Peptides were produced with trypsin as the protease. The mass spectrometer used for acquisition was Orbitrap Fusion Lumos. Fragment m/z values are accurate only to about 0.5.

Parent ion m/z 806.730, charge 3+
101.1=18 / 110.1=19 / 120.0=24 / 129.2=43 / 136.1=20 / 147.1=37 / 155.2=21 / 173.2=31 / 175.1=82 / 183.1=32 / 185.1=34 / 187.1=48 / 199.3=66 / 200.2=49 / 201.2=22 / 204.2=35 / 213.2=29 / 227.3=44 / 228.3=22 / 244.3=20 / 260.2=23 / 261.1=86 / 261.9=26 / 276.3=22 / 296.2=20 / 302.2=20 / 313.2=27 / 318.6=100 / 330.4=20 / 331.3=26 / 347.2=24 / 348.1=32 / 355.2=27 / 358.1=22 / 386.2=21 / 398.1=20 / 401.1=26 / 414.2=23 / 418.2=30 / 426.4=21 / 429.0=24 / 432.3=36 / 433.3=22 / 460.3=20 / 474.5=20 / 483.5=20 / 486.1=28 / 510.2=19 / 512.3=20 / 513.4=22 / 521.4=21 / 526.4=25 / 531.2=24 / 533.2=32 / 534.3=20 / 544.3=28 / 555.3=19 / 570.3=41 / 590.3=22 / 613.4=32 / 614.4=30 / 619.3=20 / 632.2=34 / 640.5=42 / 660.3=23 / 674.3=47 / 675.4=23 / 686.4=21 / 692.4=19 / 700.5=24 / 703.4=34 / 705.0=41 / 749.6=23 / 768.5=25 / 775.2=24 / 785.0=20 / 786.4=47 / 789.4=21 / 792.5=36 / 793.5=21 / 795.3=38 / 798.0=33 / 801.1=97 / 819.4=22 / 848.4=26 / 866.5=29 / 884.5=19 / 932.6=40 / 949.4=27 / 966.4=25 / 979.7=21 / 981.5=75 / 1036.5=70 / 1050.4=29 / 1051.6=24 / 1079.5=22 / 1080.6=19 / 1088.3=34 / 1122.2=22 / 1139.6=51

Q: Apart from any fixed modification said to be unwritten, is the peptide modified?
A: Yes, as follows: oxidation to kynurenine on W18.

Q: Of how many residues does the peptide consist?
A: Its length is 19 residues.

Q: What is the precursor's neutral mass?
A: First m/z − 1.00728, then × 3: 2417.168 Da.

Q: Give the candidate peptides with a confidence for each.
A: LLGDRYEYEVITTNDDRW[+3.9949]R (prob. 0.90)

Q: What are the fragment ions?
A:
imm Y 136.1
y1 175.1
a2 199.3
b2 227.3
y3 521.4
b5 555.3
b9 2+ 570.3
y10 2+ 640.5
y15 3+ 674.3
y11 2+ 705.0
y12 2+ 786.4
p-H2O 3+ 801.1
y6-NH3 848.4
y14 2+ 932.6
b16 2+ or y7-NH3 949.4
y7 966.4
b9 1139.6

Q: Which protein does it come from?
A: Putative major capsid protein (SPN3US_0075, G5DEG8), residues 622 to 640.